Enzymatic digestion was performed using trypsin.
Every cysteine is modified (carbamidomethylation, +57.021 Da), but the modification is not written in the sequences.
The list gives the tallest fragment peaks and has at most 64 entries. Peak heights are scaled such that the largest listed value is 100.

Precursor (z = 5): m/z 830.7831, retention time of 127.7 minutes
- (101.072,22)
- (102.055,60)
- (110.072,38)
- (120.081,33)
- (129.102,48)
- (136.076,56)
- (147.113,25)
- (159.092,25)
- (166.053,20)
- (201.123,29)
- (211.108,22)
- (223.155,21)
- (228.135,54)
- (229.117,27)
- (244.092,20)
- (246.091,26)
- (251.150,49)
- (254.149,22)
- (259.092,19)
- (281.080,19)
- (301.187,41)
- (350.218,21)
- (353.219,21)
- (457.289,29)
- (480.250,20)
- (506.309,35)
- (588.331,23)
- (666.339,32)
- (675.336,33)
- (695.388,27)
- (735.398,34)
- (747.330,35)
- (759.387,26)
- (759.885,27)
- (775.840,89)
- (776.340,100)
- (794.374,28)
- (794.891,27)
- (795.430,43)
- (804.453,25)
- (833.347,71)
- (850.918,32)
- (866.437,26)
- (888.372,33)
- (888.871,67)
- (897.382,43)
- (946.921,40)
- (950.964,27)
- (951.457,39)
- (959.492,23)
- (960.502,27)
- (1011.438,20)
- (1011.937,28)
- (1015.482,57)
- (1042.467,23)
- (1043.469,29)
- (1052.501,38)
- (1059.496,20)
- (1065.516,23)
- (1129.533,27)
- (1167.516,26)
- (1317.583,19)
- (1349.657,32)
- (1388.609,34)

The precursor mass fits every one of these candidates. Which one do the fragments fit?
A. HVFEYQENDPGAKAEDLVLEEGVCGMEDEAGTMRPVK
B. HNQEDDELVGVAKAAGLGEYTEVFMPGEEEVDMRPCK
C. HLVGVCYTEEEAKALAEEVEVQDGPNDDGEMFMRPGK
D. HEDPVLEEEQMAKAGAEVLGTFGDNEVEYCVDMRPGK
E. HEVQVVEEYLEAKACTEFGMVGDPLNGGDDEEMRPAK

The answer is C, HLVGVCYTEEEAKALAEEVEVQDGPNDDGEMFMRPGK. A count of matched b and y ions gives 1 for A, 1 for B, 26 for C, 4 for D and 1 for E.

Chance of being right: 99%
Identified fragments: 101.072 immonium Q; 102.055 immonium E; 110.072 immonium H; 120.081 immonium F; 129.102 y1-H2O; 136.076 immonium Y; 147.113 y1; 201.123 int EV-CO; 211.108 int EV-H2O; 223.155 a2; 228.135 int VQ; 229.117 int EV; 244.092 int QD; 251.150 b2; 259.092 int EE; 301.187 y3; 350.218 b3; 457.289 y4; 506.309 b5; 588.331 y5; 666.339 b6; 735.398 y6; 747.330 y13++; 775.840 y14++; 776.340 y14++ M+1; 794.374 b14++; 833.347 y15++; 850.918 b15++; 866.437 y7; 888.372 y16-H2O++; 888.871 y16-NH3++; 897.382 y16++; 946.921 y17++; 950.964 b17++; 1011.438 y18++; 1011.937 y18++ M+1; 1015.482 b18++; 1052.501 y9; 1059.496 b9; 1129.533 b20++; 1167.516 y10; 1317.583 b11; 1388.609 b12